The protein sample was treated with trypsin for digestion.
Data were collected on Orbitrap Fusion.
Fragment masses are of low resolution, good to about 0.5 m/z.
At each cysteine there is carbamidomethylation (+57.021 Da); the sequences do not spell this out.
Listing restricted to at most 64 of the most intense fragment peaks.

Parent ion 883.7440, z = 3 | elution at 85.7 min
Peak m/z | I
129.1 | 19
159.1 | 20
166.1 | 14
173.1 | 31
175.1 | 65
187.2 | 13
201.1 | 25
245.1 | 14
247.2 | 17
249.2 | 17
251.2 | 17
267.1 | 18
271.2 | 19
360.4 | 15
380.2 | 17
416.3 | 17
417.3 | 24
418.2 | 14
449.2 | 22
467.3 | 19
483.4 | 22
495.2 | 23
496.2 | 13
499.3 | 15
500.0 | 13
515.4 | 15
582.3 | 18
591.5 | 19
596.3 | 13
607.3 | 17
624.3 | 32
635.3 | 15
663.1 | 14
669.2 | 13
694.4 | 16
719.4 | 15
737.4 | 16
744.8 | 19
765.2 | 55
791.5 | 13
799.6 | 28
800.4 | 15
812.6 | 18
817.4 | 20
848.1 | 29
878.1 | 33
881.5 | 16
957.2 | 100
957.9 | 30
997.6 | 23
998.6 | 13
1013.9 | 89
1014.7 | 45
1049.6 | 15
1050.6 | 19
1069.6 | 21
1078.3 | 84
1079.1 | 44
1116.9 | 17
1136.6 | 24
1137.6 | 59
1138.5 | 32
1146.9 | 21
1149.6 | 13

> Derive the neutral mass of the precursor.
2648.210 Da, the result of (m/z minus 1.00728) times 3.

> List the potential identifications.
1) EDIHELFAAVNNDTDRDVASFDR 99%

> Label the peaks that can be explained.
175.1 y1
245.1 b2
467.3 a4
483.4 y8++
495.2 b4
591.5 y10++
624.3 b5
694.4 y6
719.4 b6-H2O or y19+++
737.4 b6
765.2 y20+++
812.6 y14++
848.1 y15++
878.1 precursor-H2O+++
957.2 y17++
1013.9 y18++
1078.3 y19++
1146.9 y20++

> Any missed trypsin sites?
Yes: after R16 (1 in all).

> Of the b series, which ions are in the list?
b2, b4, b5 and b6.

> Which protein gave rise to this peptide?
DUF4194 domain-containing protein (MSMEG_0369, A0QPE4), residues 142 to 164.